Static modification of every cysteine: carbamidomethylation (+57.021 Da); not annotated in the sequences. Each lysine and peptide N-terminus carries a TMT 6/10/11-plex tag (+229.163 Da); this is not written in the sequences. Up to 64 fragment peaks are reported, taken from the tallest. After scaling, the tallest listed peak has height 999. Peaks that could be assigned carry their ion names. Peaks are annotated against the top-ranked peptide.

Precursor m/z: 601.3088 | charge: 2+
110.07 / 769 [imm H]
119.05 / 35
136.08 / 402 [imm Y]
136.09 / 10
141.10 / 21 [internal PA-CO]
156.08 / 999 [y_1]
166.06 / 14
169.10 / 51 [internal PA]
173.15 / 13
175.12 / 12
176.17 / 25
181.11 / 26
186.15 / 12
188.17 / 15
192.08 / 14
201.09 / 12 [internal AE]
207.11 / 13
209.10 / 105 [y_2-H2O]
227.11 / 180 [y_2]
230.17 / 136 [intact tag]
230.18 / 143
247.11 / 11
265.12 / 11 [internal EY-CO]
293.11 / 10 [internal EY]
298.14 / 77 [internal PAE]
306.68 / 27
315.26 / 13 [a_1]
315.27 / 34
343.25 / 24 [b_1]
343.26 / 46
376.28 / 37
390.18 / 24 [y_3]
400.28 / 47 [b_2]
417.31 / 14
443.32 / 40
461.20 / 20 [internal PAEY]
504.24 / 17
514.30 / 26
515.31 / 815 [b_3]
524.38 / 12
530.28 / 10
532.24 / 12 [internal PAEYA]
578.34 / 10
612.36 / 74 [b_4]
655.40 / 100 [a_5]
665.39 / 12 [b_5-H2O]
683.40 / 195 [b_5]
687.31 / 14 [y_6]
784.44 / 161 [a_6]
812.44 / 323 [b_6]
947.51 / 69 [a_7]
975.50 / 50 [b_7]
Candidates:
1. LGDPAEYAH (99%)
Elemental formula: C51[13C]4H81N12[15N]O17; Calculated monoisotopic mass: 1200.5978 Da; Explained intensity: 88%; Bonds covered: 8 of 8; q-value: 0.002; Source protein: 3-hydroxyacyl-CoA dehydrogenase type-2 (HSD17B10, Q99714); Stretches of unproven order: none

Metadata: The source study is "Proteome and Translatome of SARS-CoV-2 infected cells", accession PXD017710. Sample organism: Homo sapiens. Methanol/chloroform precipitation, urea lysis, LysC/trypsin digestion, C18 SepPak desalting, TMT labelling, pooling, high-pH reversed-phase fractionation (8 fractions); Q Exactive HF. Sample conditions: run type: fraction series; material: cells; fraction: 2. Protein cleavage by trypsin. MS/MS on Q Exactive HF, fragmentation by HCD.